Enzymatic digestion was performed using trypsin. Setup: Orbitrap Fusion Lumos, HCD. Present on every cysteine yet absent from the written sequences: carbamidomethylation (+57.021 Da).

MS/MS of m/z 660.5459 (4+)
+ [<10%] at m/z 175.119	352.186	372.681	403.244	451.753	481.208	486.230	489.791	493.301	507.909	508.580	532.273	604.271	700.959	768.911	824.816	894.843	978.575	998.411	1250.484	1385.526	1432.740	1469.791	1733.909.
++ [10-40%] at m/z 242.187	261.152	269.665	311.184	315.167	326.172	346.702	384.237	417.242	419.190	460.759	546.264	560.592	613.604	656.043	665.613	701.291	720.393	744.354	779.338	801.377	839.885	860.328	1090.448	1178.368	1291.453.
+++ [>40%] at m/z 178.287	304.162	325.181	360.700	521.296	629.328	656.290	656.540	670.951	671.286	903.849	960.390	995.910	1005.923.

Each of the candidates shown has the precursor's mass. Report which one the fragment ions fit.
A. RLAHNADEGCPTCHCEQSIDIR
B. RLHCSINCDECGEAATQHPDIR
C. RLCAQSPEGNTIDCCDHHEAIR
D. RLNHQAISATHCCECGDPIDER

Final answer: D, RLNHQAISATHCCECGDPIDER. Matches among the b and y ions: 1 for A, 1 for B, 5 for C and 30 for D.

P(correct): 99%
Matched peaks: b6++ 360.700 | y5 629.328 | b5++ 325.181 | y15++ 903.849 | b17+++ 13C 671.286 | y2 304.162 | y16++ 960.390 | y17++ 995.910 | b17+++ 670.951 | precursor-NH3++++ 656.290 | precursor-NH3++++ 13C 656.540 | b17++ 1005.923 | b4 521.296 | b7++ 417.242 | y5++ 315.167 | y7 801.377 | precursor-H2O++++ 656.043 | b14++ 839.885 | internal-DPI 326.172 | y9 1090.448 | y3 419.190 | b6 720.393 | b4++ 261.152 | b8++ 460.759 | y6 744.354 | b15+++ 613.604 | b20+++ 779.338 | y14++ 860.328 | b3 384.237 | y8++ 481.208 | y13++ 824.816 | y6++ 372.681 | y15-H2O++ 894.843 | b6-NH3++ 352.186 | a4 493.301 | b8-H2O++ 451.753 | y10 1250.484 | y1 175.119 | y4 532.273